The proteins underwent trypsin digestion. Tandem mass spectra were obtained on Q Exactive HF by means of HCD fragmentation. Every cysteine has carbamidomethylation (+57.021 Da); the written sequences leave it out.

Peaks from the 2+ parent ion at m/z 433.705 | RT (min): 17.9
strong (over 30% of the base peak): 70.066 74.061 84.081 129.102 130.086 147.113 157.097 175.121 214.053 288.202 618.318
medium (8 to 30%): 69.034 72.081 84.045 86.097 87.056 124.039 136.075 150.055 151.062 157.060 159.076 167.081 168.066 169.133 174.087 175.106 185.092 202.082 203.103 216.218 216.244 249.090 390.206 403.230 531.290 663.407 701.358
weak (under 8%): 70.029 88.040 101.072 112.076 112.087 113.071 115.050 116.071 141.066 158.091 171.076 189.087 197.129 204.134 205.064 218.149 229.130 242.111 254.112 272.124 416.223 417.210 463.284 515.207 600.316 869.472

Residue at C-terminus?
Arginine (R)

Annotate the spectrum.
y1+ (175.121) | y2+ (288.202) | y3+ (403.230) | y4+ (531.290) | y5+ (618.318) | b2+ (249.090) | y1-NH3+ (158.091) | y5-H2O+ (600.316) | y6-CH4SO+ (701.358) | b2-CH4SO+ (185.092) | b3-CH4SO+ (272.124) | b5-CH4SO+ (515.207) | a1+ (74.061) | imm(Q-NH3) (84.045) | imm(L/I) (86.097) | imm(D) (88.040) | imm(Q) (101.072) | imm(R-NH3) (112.087)

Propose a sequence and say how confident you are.
TM[Oxidation]SQDLR
ID confidence: confident

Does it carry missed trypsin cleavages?
No missed cleavages.